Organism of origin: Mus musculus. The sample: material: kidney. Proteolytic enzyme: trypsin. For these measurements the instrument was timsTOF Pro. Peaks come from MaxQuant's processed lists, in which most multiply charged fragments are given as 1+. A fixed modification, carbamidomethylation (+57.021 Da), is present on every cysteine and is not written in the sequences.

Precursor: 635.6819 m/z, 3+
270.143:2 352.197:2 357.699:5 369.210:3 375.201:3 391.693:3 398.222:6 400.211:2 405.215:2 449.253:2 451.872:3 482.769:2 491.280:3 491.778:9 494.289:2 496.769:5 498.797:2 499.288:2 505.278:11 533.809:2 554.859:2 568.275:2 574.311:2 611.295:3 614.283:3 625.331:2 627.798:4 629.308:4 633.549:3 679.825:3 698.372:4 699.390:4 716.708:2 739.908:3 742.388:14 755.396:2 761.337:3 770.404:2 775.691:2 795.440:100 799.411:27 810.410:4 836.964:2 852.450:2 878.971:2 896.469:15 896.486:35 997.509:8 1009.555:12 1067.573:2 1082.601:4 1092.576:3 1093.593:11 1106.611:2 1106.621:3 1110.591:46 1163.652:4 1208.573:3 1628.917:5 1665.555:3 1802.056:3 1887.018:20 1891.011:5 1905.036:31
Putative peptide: NYHK(+86.04)IGPITPLQFYK (40%)
Peak assignments:
int. HK(+86.04): 352.197
b6-NH3++: 391.693
y6++: 398.222
b6++: 400.211
b8-NH3++: 496.769
b8++: 505.278
y4-NH3: 568.275
b4-H2O: 611.295
b4: 629.308
b5: 742.388
y6: 795.440
b6: 799.411
b7: 896.469
y7: 896.486
b8: 1009.555
a9: 1082.601
b9-H2O: 1092.576
y9: 1106.621
b9: 1110.591
y10: 1163.652
precursor: 1905.036